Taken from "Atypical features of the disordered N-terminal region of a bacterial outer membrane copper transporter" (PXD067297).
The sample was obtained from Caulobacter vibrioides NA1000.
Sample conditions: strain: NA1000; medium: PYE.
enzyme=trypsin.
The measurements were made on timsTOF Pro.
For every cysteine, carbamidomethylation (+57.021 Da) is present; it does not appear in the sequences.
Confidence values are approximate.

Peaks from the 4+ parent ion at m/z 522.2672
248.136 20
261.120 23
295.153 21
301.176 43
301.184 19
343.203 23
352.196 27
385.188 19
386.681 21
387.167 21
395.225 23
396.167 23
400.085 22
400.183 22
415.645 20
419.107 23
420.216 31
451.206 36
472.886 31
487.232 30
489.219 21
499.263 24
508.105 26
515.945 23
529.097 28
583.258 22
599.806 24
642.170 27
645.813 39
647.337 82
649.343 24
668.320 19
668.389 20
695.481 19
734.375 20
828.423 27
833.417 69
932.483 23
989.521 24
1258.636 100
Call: IHTFTIDPATGVWPTHHR (90%)
Modifications: none; Formula: C96H140N28O25; Calculated monoisotopic mass: 2085.0544 Da; Precursor error: -7.1 ppm; Bonds covered: 7 of 17; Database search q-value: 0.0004; Organism: Caulobacter vibrioides; Precursor neutral mass: 2085.040 Da; Order not fixed by the main ion series: I1-T3, T5-D7, P8-T10, P14-R18
Labelled peaks: 647.337 (y5+), 833.417 (y6+), 932.483 (y7+), 989.521 (y8+), 1258.636 (y11+), 420.216 (y11+++), 352.196 (b3+), 499.263 (b4+), 828.423 (b7+), 295.153 (y2-NH3+), 385.188 (int(WPT)), 487.232 (int(HTFT))